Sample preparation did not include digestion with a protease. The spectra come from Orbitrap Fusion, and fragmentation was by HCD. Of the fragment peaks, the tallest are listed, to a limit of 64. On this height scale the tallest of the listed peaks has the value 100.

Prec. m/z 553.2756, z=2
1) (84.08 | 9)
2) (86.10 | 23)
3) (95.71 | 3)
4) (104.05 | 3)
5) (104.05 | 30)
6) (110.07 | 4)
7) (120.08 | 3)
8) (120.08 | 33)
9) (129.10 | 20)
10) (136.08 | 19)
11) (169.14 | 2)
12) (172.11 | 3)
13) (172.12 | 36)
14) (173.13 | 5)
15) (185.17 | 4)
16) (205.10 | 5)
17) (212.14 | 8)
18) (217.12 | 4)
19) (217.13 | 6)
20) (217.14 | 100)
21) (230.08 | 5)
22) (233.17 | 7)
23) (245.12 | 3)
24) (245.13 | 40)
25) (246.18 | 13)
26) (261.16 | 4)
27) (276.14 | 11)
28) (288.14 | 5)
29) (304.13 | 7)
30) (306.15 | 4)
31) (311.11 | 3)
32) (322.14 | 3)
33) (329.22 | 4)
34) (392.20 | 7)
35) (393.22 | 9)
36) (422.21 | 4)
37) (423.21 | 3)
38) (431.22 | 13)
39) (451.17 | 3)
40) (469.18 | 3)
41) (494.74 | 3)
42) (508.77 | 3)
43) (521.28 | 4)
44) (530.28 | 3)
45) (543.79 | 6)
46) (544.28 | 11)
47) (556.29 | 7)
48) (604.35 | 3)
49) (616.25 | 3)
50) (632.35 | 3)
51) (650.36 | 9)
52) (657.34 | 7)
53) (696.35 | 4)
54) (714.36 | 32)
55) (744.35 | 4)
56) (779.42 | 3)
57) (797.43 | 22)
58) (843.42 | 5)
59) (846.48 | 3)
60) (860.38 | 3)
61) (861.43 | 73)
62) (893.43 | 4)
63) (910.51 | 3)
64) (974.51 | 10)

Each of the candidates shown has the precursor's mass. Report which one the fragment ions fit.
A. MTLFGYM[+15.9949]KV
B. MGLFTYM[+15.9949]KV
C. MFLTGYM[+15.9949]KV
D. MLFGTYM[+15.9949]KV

Option D.

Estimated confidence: 0.99
Annotated peaks: K-NH3 immonium 84.08; L/I immonium 86.10; M immonium 104.05; F immonium 120.08; Y immonium 136.08; internal FG 205.10; a(2)+ 217.14; internal LF-CO 233.17; b(2)+ 245.13; y(2)+ 246.18; internal LF 261.16; internal M[+15.9949]K 276.14; internal FGT-H2O 288.14; internal GTY-H2O 304.13; internal FGT 306.15; internal YM[+15.9949] 311.11; internal GTY 322.14; y(3)-CH4SO+ 329.22; b(3)+ 392.20; y(3)+ 393.22; y(7)-H2O++ 422.21; y(7)++ 431.22; internal GTYM[+15.9949] 469.18; b(8)++ 494.74; precursor-CH4SO++ 521.28; precursor-H2O++ 544.28; y(4)+ 556.29; y(6)-CH4SO+ 650.36; y(5)+ 657.34; y(6)-H2O+ 696.35; y(6)+ 714.36; y(7)-CH4SO+ 797.43; y(7)-H2O+ 843.42; b(7)+ 860.38; y(7)+ 861.43; y(8)-CH4SO+ 910.51; y(8)+ 974.51